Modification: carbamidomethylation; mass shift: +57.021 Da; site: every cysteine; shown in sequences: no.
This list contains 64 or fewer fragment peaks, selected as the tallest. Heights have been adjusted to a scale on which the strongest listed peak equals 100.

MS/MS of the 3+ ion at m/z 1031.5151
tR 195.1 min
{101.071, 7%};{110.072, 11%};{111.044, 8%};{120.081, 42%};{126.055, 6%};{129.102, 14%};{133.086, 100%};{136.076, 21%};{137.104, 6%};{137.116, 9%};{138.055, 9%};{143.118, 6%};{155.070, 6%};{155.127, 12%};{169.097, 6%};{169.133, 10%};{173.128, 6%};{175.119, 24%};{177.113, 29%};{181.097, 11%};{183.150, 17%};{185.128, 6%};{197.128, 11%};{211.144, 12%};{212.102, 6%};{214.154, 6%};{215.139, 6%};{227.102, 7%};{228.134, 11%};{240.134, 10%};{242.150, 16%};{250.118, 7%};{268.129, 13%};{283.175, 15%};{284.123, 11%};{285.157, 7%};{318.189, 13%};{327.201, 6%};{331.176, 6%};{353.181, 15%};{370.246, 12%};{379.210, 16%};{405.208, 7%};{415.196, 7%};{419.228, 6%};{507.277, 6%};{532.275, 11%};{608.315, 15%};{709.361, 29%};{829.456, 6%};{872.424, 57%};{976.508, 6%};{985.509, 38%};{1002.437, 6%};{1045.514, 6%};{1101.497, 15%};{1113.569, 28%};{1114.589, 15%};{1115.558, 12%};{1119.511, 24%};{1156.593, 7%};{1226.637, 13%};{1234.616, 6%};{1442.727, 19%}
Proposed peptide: VASFCQPETVPTSFVSELQIYTTQGFR
Estimated confidence: 0.90
Next best: nothing close
PTMs: only the fixed ones | Calculated mass: 3091.4961 Da | Matched intensity: 47% | Bond coverage: 10 of 26 | Protein: Probable cation-transporting ATPase 13A4 (ATP13A4, Q4VNC1) | Residues the ladder does not order: V1-F4, C5-V10, P11-V15, S16-L18, T23-Q24, G25-F26
Assigned peaks: Q immonium at 101.071, F immonium at 120.081, Y immonium at 136.076, a2 at 143.118, int(VP-28) at 169.133, y1 at 175.119, int(VP) at 197.128, int(LQ-28) at 214.154, int(PE) at 227.102, b3-18 at 240.134, int(LQ) at 242.150, y3 at 379.210, b4 at 405.208, int(PTSFV) at 532.275, y5 at 608.315, y6 at 709.361, y7 at 872.424, y8 at 985.509, b9-18 at 1002.437, b10-18 at 1101.497, y9 at 1113.569, b10 at 1119.511, y12 at 1442.727

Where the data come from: Sample organism: Homo sapiens. Recorded for this sample: material: breast tumour tissue (FFPE) spiked with super-SILAC mix. The sample was digested using trypsin. Ions fragmented via HCD.